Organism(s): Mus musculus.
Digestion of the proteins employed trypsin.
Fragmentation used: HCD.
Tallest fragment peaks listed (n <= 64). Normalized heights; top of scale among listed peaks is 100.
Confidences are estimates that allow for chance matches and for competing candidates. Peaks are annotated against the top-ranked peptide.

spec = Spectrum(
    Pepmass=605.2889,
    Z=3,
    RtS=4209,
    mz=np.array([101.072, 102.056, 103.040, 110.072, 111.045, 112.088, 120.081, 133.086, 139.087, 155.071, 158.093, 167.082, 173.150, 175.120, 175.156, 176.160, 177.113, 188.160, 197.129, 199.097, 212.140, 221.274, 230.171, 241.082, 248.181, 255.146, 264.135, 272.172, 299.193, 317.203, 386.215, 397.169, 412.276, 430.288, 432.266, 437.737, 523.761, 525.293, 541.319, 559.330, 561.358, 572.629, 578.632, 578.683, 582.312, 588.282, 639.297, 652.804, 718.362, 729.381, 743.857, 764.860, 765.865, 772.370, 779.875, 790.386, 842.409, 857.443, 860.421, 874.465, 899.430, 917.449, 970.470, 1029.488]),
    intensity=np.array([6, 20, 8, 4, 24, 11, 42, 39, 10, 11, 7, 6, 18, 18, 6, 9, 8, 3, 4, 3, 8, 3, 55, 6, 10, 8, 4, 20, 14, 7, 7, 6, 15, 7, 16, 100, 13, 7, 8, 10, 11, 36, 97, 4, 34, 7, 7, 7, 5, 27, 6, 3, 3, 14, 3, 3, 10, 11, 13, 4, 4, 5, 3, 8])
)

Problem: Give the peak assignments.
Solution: immonium E 102.056; immonium R-NH3 112.088; immonium F 120.081; y1-NH3 158.093; y1 175.120; intact tag 230.171; y2-NH3 255.146; y2 272.172; y3 386.215; b1 397.169; b2-H3PO4 412.276; y8^2 437.737; y10^2 523.761; y4-NH3 525.293; b3-H3PO4 541.319; prec-H3PO4^3 572.629; y5-NH3 582.312; y11^2 588.282; b3 639.297; y12^2 652.804; y6-NH3 729.381; b6-H3PO4 842.409; y8-NH3 857.443; y8 874.465; b7-H3PO4 899.430; b8-H3PO4 970.470; y10-NH3 1029.488

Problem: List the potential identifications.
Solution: {"(tmt)-S(ph)IEEGDGAFGRNPR": "confident"}

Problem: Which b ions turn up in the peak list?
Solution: b1 and b3.

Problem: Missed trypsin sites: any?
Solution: Yes, 1: after R11.

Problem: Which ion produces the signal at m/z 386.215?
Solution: m/z 386.215, ion y3, the last 3 residues (NPR), charge 1+.